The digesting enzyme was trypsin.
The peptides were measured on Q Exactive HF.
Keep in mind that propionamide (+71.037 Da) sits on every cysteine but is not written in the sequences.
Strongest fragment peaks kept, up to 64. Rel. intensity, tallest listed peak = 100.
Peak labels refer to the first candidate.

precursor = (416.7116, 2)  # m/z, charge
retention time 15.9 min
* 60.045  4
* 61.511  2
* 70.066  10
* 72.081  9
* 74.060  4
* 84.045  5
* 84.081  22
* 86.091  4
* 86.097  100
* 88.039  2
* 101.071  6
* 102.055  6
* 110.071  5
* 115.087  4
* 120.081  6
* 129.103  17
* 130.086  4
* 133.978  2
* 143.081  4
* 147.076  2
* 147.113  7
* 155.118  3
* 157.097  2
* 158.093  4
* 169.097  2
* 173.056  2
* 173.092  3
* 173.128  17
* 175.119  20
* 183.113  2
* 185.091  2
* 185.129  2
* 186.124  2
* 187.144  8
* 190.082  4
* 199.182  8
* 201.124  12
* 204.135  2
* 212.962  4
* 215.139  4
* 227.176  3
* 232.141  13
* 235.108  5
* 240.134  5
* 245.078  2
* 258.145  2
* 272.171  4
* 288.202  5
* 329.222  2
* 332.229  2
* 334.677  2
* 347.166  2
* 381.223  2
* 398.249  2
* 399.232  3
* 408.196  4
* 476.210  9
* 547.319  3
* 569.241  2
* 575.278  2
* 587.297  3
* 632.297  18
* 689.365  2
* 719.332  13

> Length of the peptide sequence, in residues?
8 residues long.

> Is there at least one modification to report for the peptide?
None to report.

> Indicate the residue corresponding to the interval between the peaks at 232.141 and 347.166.
The observed gap, 115.025, agrees with the residue mass of aspartate (D), 115.027.

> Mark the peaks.
| m/z | ion |
|---|---|
| 60.045 | S immonium |
| 72.081 | V immonium |
| 84.045 | E-H2O immonium |
| 86.097 | L/I immonium |
| 88.039 | D immonium |
| 102.055 | E immonium |
| 129.103 | GV-CO internal |
| 157.097 | GV internal |
| 158.093 | y1-NH3 |
| 173.056 | DG internal |
| 173.128 | a2 |
| 175.119 | y1 |
| 183.113 | b2-H2O |
| 201.124 | b2 |
| 232.141 | y2 |
| 240.134 | b3-H2O |
| 245.078 | ED internal |
| 258.145 | b3 |
| 347.166 | y3 |
| 408.196 | precursor-NH3++ |
| 476.210 | y4 |
| 575.278 | y5 |
| 632.297 | y6 |
| 719.332 | y7 |

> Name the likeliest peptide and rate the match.
1) LSGVEDGR (confidence 0.99)

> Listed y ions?
y1, y2, y3, y4, y5, y6 and y7.

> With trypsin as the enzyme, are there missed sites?
It has none.

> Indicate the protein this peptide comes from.
Collagen type XV alpha 1 chain (COL15A1, F1MUC5), residues 120 to 127.

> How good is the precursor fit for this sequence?
Computed m/z 416.7116, giving 0.0 ppm error.